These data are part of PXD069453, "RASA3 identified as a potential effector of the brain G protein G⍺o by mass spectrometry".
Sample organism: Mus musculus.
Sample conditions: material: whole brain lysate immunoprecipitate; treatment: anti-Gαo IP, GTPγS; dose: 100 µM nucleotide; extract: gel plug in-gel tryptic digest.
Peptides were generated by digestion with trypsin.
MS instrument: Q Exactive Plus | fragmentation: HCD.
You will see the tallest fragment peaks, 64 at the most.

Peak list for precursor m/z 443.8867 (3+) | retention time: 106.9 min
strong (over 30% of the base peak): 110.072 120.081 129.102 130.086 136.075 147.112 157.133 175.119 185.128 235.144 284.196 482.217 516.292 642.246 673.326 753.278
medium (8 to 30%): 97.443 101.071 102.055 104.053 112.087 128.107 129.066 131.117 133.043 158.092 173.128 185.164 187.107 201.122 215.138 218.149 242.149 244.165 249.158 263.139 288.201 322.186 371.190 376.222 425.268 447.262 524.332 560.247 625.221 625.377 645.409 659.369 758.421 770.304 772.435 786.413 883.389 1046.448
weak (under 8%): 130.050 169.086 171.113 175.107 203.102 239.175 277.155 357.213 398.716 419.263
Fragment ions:
175.12,y1 +R
322.19,y2 +F
482.22,y3 +C[Carbamidomethyl]
642.25,y4 +C[Carbamidomethyl]
770.30,y5 +Q
883.39,y6 +L
1046.45,y7 +Y
185.13,b2 +AI
284.20,b3 +V
447.26,b4 +Y
158.09,y1-NH3
625.22,y4-NH3
753.28,y5-NH3
157.13,a2
419.26,a4
235.14,int. VY-CO
242.15,int. LQ
249.16,int. YL-CO
263.14,int. VY
277.16,int. YL
376.22,int. IVY
101.07,immonium Q
112.09,immonium R-NH3
120.08,immonium F
133.04,immonium C(cam)
136.08,immonium Y
Sequences that fit:
- AIVYLQC[Carbamidomethyl]C[Carbamidomethyl]FR (prob. 99%)
PTMs: carbamidomethylation on C7 and carbamidomethylation on C8; Monoisotopic mass: 1328.6369 Da; Backbone bonds with an ion: 8 of 9; Source protein: Unconventional myosin-Va (Myo5a, Q99104); Location: 888-897; Observed mass: 1328.638 Da; Order not shown by the fragments: A1-I2